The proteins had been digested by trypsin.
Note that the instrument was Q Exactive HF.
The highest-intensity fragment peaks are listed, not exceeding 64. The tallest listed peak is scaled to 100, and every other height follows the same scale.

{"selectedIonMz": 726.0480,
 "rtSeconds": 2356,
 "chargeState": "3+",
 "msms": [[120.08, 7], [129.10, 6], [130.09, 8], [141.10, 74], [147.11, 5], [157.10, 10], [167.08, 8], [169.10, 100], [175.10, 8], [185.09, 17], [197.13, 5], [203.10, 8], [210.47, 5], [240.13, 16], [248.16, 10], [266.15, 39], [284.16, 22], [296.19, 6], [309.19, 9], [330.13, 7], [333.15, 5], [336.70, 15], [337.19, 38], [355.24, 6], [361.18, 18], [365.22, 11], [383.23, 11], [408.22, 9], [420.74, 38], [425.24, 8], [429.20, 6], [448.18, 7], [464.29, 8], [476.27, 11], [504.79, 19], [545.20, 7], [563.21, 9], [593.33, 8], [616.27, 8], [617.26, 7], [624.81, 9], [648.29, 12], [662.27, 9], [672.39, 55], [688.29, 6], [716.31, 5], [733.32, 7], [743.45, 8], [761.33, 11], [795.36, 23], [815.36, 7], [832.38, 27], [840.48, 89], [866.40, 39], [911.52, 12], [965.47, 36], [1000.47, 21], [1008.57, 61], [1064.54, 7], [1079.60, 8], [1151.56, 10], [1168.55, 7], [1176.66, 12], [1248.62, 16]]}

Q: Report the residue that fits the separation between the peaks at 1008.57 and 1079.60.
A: Subtraction gives 71.03, which matches the residue mass of alanine (A) (71.04).

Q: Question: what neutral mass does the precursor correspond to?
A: Computed: 2175.122 Da. Method: (m/z − 1.00728) × 3.

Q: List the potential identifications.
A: {"FGQDDVVAPAPAPAPAPVVETK": "confident"}

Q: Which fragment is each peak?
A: 169.10 (int. AP) | 840.48 (y8) | 141.10 (int. AP-CO) | 1008.57 (y10) | 672.39 (y6) | 266.15 (int. PAP) | 420.74 (y8 2+) | 337.19 (int. APAP) | 832.38 (b8) | 1000.47 (b10) | 504.79 (y10 2+) | 240.13 (int. APA) | 336.70 (y6 2+) | 1176.66 (y12) | 911.52 (y9) | 365.22 (int. PAPV) | 476.27 (y4) | 248.16 (y2) | 662.27 (b6) | 563.21 (b5) | 464.29 (int. PAPVV) | 1079.60 (y11) | 425.24 (int. PVVE) | 130.09 (y1-NH3) | 593.33 (int. PAPVVE) | 330.13 (int. DDV) | 545.20 (b5-H2O) | 120.08 (imm(F)) | 448.18 (b4) | 1168.55 (b12) | 429.20 (int. DDVV) | 296.19 (int. PVV) | 129.10 (y1-H2O) | 197.13 (int. PV) | 333.15 (b3) | 147.11 (y1)
Apparently also in the isolation window: TTPSVVAFTADGER (2+, m/z 725.86): 203.10 (b2) | 361.18 (y3) | 648.29 (y6) | 795.36 (y7) | 866.40 (y8) | 965.47 (y9) | 1064.54 (y10) | 1151.56 (y11) | 1248.62 (y12)